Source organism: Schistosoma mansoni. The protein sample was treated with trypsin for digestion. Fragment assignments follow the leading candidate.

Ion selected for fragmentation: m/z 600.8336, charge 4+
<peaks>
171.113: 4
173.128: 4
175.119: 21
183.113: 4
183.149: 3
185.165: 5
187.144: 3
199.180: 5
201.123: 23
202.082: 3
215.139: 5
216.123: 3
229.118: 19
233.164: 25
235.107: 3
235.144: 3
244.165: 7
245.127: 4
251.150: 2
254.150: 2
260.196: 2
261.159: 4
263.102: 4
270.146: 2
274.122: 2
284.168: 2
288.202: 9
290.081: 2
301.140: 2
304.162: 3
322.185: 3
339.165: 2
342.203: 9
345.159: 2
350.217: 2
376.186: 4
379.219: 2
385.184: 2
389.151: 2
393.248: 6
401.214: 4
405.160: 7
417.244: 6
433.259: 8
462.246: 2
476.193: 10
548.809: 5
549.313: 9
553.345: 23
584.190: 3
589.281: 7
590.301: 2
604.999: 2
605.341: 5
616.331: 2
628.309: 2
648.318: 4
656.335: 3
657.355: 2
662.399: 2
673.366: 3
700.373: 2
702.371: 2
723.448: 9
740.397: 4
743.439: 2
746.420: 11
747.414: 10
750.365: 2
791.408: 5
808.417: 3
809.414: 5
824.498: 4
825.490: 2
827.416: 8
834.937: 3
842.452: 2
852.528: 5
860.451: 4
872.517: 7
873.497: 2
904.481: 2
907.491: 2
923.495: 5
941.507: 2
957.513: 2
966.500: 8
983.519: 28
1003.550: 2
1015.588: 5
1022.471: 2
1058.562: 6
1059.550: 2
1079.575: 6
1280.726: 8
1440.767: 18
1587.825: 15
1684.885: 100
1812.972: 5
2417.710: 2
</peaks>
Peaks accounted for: {"173.128": "int(IS-CO)", "175.119": "y1", "183.113": "int(IS-H2O)", "201.123": "int(IS)", "229.118": "int(LD)", "233.164": "a2", "245.127": "int(PF)", "261.159": "b2", "304.162": "y2", "342.203": "int(LDI)", "345.159": "int(C(+57.02)AI)", "376.186": "b3", "379.219": "y6²⁺", "401.214": "y3", "405.160": "int(PFC(+57.02))", "476.193": "int(PFC(+57.02)A)", "548.809": "y9²⁺", "589.281": "int(PFC(+57.02)AI)", "604.999": "y15³⁺", "605.341": "y10²⁺", "740.397": "y6-NH3", "966.500": "y8-NH3", "983.519": "y8", "1079.575": "y9-NH3", "1280.726": "y11", "1440.767": "y12", "1587.825": "y13", "1684.885": "y14", "1812.972": "y15"}
Peptide: FLDIVKPFC(+57.02)AILPEISRPER, 99%
Modifications: carbamidomethylation on C9; Formula: C111H178N28O29S; Monoisotopic mass: 2399.3035 Da; Precursor error: +0.7 ppm; Backbone bonds with an ion: 14 of 19; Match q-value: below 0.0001; Protein match: Putative preprotein translocase secy subunit (Sec61) (G4VHS1); Position in protein: 5-24; Taxon: Schistosoma mansoni